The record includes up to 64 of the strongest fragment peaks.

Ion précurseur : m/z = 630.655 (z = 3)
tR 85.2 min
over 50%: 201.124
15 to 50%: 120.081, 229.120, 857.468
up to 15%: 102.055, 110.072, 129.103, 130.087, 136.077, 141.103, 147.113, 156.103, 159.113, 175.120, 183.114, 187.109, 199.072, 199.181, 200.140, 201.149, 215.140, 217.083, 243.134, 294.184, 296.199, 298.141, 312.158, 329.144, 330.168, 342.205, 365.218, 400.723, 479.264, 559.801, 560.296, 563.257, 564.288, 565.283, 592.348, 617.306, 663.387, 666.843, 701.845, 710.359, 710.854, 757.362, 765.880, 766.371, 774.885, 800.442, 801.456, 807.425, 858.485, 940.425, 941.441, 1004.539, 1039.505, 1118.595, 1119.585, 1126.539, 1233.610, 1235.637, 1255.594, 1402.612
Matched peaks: 201.124: a2, 229.120: b2, 857.468: y8, 120.081: imm. F, 147.113: y1, 1233.610: y11, 215.140: int(LE-CO), 159.113: int(SV-CO), 710.854: y13++ isotope, 617.306: y11++, 243.134: int(LE), 663.387: y6, 129.103: y1-H2O, 766.371: y14-NH3++, 710.359: y13++, 294.184: y2, 130.087: y1-NH3, 765.880: y14-H2O++, 479.264: y4, 1004.539: y9, 342.205: b3, 774.885: y14++, 800.442: y7, 187.109: int(SV), 183.114: y3++, 701.845: y13-NH3++, 199.072: int(ES-H2O), 110.072: imm. H, 217.083: int(ES), 666.843: y12++, 592.348: y5, 365.218: y3, 559.801: y10++, 102.055: imm. E, 312.158: int(LES-H2O), 330.168: int(LES), 400.723: y7++
Candidate: DLLESVDNFGHALNAFK [99%]
Modifications: none; Molecular formula: C85H128N22O27; Share of listed intensity explained: 82%; Backbone bonds with an ion: 15 of 16; Order taken from the database: D1-L2

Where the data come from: Sample species: Saccharomyces cerevisiae. Conditions of this sample: material: mitochondria; genotype: wild type; method: Orbitrap Exploris 480, DDA positive mode. Digest: trypsin. These are HCD spectra.